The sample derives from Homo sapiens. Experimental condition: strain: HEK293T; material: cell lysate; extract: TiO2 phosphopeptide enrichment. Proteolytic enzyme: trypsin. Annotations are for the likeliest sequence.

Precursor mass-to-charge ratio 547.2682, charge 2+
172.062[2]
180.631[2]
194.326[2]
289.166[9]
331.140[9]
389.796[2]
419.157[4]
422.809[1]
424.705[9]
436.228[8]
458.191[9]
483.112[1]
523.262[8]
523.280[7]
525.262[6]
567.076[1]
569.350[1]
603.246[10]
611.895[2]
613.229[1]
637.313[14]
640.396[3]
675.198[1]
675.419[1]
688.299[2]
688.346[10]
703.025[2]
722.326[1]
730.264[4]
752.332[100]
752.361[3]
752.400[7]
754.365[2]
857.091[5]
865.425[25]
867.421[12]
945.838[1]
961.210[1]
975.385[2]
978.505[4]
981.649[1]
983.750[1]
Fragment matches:
289.166 y2 +NR
436.228 y3 +F
523.262 y4 +S
637.313 y5 +N
752.332 y6 +D
865.425 y7 +I
978.505 y8 +L
424.705 y7-NH3++
Top hit: DLIDNSFNR, high
Modified residues: none
Chemical formula: C46H72N14O17
Calculated monoisotopic mass: 1092.5200 Da
Error: +1.7 ppm
Intensity explained: 59%
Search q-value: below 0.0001
Organism: Homo sapiens
Residues whose order the peaks leave open: N8-R9